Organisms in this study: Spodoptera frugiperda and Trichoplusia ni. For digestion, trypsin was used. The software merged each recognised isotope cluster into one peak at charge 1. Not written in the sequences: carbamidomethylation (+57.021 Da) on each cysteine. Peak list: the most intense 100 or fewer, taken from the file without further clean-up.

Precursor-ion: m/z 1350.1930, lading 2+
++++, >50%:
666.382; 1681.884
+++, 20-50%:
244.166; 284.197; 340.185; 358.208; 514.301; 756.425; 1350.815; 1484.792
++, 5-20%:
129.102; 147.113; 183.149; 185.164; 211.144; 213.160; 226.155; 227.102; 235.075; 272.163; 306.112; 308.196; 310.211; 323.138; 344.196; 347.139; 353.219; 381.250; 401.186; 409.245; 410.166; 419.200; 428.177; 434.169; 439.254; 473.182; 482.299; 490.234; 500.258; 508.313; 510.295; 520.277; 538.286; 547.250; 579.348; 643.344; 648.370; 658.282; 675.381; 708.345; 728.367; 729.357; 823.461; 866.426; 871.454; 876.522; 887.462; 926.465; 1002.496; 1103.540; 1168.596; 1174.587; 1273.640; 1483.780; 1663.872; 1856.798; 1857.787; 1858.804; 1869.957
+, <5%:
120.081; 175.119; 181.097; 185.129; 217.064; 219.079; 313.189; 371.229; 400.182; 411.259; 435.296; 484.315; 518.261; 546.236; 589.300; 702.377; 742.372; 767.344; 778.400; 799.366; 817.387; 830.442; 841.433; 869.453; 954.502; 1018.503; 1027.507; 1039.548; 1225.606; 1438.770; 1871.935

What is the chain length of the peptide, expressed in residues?
It has 26 residues.

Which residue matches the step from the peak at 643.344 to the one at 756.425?
The interval measures 113.081 and matches leucine or isoleucine (L/I), residue mass 113.084.

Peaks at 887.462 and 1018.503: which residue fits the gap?
The distance between the peaks is 131.041, which fits the residue mass of methionine (M), 131.040.

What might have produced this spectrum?
VLALSM[+15.9949]AQGMPTPIVATMDIEGVNPK [almost certain, 98%]

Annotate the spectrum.
- 147.113: y1
- 244.166: y2
- 358.208: y3
- 514.301: y5
- 643.344: y6
- 756.425: y7
- 871.454: y8
- 1002.496: y9
- 1103.540: y10
- 1174.587: y11
- 1273.640: y12
- 1483.780: y14
- 1681.884: y16
- 841.433: y16++
- 1869.957: y18
- 213.160: b2
- 284.197: b3
- 484.315: b5
- 702.377: b7
- 830.442: b8
- 887.462: b9
- 1018.503: b10
- 129.102: y1-H2O
- 226.155: y2-H2O
- 1663.872: y16-H2O
- 926.465: y18-H2O++
- 869.453: b9-H2O
- 954.502: b10-CH4SO
- 185.164: a2
- 183.149: internal PI-CO
- 185.129: internal LA
- 211.144: internal PI
- 217.064: internal SM[+15.9949]-H2O
- 219.079: internal M[+15.9949]A
- 235.075: internal SM[+15.9949]
- 306.112: internal SM[+15.9949]A
- 310.211: internal PIV
- 347.139: internal M[+15.9949]AQ
- 381.250: internal PIVA
- 400.182: internal EGVN
- 409.245: internal PTPI
- 411.259: internal TPIV
- 434.169: internal SM[+15.9949]AQ
- 482.299: internal PIVAT
- 508.313: internal PTPIV
- 579.348: internal PTPIVA
- 1484.792: y14 13C

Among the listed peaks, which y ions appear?
y1, y2, y3, y5, y6, y7, y8, y9, y10, y11, y12, y14, y16 and y18.